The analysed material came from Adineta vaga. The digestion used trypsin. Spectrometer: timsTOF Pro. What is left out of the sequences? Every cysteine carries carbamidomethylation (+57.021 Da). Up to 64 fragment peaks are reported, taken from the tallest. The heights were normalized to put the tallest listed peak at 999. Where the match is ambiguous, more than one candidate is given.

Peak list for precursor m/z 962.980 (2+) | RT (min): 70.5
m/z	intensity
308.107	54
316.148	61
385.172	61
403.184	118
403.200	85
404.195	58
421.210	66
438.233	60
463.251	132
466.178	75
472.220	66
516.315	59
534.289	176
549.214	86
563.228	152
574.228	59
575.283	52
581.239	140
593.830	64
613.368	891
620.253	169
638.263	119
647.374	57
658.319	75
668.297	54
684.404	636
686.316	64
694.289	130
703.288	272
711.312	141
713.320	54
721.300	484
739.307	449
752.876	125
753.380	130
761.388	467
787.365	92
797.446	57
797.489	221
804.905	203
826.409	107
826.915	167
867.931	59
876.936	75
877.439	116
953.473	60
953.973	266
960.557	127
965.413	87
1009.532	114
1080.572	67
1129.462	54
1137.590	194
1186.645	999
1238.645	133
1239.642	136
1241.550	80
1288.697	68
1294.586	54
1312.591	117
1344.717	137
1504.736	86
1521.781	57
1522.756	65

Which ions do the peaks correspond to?
int(FC)	308.107
int(GTPE)	385.172
b4-H2O	403.200
b4	421.210
int(TFCG)	466.178
y4	516.315
b5-H2O	563.228
b5	581.239
y10 2+	593.830
y5	613.368
b6-H2O	620.253
b6	638.263
y6	684.404
a7	711.312
b7-H2O	721.300
b7	739.307
y13 2+	752.876
y13 2+ isotope	753.380
y7	797.489
y14 2+	826.409
y14 2+ isotope	826.915
y15-H2O 2+	867.931
y15 2+	876.936
y15 2+ isotope	877.439
p-H2O 2+	953.973
y8	960.557
b9	965.413
y10	1186.645
b11	1241.550
b12-H2O	1294.586
b12	1312.591
y12	1344.717
y13	1504.736

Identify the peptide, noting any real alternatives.
TATFCGTPEYLAPEVLR (very high)
Apparently also in the isolation window: ESVSPWTGASQFLATTNK, charge 2, m/z 962.48; its peaks: b3 316.148, b4 403.184, y4 463.251, y5 534.289, y6 647.374, b6 686.316, b7 787.365, y9 1009.532, y10 1080.572, y11 1137.590, y12 1238.645, y14 1521.781